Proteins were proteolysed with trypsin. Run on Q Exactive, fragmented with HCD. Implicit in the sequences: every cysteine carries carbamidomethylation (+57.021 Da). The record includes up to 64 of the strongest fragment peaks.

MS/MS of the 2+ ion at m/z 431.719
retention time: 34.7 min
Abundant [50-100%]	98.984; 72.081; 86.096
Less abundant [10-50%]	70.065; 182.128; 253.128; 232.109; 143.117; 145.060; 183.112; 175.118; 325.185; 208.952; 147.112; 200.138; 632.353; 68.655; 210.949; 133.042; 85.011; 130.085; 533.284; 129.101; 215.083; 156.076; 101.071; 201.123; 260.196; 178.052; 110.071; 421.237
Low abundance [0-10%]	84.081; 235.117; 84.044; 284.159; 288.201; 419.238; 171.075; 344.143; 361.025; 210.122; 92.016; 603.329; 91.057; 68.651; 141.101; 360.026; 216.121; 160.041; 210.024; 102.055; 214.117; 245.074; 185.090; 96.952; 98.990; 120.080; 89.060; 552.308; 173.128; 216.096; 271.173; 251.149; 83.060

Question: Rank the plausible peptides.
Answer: QMEDVLK
How sure: high

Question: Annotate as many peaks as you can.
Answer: [(147.112, "y1 +K"), (260.196, "y2 +L"), (603.329, "y5 +EDV"), (129.101, "y1-H2O"), (130.085, "y1-NH3"), (101.071, "a1"), (232.109, "a2"), (344.143, "EDV internal"), (72.081, "imm(V)"), (84.044, "imm(E-H2O)"), (84.081, "imm(K-NH3)"), (86.096, "imm(L/I)"), (102.055, "imm(E)")]

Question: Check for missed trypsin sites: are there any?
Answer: Zero.

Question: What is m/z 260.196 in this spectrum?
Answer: The peak at m/z 260.196 belongs to y2, i.e. the last 2 residues (LK), charge 1+.

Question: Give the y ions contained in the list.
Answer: y1, y2 and y5.